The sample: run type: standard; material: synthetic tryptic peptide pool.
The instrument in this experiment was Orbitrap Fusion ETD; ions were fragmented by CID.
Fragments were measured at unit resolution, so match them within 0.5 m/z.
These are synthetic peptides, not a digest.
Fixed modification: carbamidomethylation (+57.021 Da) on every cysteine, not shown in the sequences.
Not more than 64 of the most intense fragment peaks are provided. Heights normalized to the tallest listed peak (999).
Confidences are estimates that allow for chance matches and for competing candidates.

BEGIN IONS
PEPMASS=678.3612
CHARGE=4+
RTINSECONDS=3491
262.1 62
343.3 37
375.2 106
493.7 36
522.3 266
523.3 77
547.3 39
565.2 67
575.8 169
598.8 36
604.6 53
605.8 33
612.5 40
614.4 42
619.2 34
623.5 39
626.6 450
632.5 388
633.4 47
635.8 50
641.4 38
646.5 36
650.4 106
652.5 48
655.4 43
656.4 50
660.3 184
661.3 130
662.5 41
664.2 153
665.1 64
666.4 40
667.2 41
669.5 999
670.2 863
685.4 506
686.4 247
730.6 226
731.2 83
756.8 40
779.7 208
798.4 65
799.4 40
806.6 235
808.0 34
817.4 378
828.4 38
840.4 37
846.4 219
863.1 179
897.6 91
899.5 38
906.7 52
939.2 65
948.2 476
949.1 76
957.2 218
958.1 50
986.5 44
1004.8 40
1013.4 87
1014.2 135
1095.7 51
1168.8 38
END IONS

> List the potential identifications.
TTHAPPGDTLVHLGDVLSTLYFISR
P(correct): 98%

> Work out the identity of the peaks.
262.1 [y2], 375.2 [y3], 522.3 [y4], 685.4 [y5], 343.3 [y5 2+], 798.4 [y6], 899.5 [y7], 986.5 [y8], 614.4 [b12 2+], 806.6 [b16 2+], 863.1 [b17 2+], 575.8 [b17 3+], 906.7 [b18 2+], 957.2 [b19 2+], 1013.4 [b20 2+], 730.6 [b21 3+], 1168.8 [b22 2+], 779.7 [b22 3+], 817.4 [b23 3+], 846.4 [b24 3+], 897.6 [b18-H2O 2+], 948.2 [b19-H2O 2+], 523.3 [y4 M+1], 686.4 [y5 M+1], 799.4 [y6 M+1]

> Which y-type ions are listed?
y2, y3, y4, y5, y6, y7 and y8.